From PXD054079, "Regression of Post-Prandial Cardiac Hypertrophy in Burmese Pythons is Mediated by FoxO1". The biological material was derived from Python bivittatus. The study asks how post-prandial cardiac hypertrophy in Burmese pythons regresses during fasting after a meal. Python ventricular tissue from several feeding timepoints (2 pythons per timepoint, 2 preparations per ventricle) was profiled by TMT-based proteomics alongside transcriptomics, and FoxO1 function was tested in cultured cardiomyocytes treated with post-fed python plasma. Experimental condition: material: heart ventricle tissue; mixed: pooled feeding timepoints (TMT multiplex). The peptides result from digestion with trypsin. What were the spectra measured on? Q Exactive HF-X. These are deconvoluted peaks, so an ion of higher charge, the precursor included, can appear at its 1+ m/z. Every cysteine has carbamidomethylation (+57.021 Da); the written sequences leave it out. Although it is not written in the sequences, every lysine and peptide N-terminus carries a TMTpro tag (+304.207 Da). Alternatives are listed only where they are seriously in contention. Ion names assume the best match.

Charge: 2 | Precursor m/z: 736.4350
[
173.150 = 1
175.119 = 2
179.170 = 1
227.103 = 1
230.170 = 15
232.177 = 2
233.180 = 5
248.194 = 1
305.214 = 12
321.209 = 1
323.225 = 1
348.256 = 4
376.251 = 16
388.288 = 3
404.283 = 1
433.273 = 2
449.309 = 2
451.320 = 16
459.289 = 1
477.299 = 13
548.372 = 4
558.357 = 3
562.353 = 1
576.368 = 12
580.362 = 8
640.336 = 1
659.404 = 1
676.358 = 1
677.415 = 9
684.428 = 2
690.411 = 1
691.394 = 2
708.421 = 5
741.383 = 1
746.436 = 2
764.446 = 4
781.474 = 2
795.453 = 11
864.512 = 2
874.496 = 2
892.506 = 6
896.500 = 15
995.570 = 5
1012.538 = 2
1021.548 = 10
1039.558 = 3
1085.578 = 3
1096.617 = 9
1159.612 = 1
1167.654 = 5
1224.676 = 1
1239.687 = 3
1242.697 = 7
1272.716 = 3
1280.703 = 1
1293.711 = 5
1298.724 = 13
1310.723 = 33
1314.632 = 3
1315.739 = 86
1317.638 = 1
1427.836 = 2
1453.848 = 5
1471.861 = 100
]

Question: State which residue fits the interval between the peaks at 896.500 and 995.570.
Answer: gap=99.070; residue=valine (V); residue mass=99.068

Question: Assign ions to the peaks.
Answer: y1 = 451.320; y2 = 580.362; y3 = 708.421; y4 = 795.453; y5 = 896.500; y6 = 995.570; y7 = 1096.617; b1 = 376.251; b2 = 477.299; b3 = 576.368; b4 = 677.415; b5 = 764.446; b6 = 892.506; b7 = 1021.548; y2-H2O = 562.353; y3-H2O = 690.411; y3-NH3 = 691.394; b2-H2O = 459.289; b3-H2O = 558.357; b4-H2O = 659.404; b5-H2O = 746.436; b6-H2O = 874.496; a1 = 348.256; a2 = 449.309; a3 = 548.372; a6 = 864.512; precursor = 1471.861; cleaved tag = 305.214

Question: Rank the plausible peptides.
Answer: ATVTSQEK (high)

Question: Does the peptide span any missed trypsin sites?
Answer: None.

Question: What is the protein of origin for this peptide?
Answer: Titin (TTN, A0A9F5I8Y1), residues 32136 to 32143.

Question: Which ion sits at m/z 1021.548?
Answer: m/z 1021.548 = b7; the first 7 residues (ATVTSQE), charge 1+.